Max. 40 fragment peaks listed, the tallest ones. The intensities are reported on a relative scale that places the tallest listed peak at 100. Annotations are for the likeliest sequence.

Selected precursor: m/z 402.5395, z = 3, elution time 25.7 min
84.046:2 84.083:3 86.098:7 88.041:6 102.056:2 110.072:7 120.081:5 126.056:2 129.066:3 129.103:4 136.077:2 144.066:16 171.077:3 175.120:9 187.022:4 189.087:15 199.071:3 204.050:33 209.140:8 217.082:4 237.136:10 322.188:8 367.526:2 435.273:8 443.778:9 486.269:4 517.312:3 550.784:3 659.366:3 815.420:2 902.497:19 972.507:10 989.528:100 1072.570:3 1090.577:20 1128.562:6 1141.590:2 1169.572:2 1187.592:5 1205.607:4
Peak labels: 175.12 y1; 322.19 y2; 435.27 y3; 659.37 y5; 902.50 y7; 989.53 y8; 1090.58 y9; 217.08 b2; 972.51 y8-NH3; 1072.57 y9-H2O; 199.07 b2-H2O; 189.09 a2; 1205.61 precursor; 86.10 imm. L/I; 110.07 imm. H; 120.08 imm. F
Call: DTSSRSHIFR (prob. 99%)
PTMs: none
Theoretical neutral mass: 1204.5949 Da
Precursor mass error: +1.5 ppm
Share of listed intensity explained: 62%
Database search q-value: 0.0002
Protein: E3 ubiquitin-protein ligase MARCHF7 (MARCHF7, Q9H992)
Protein's organism: Homo sapiens

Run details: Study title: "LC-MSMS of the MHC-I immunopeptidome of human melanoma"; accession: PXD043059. Species: Homo sapiens. Sample conditions: extract: MHC class I immunoprecipitated peptides. The peptides went into the measurement without being digested by a protease. Data were collected on orbitrap.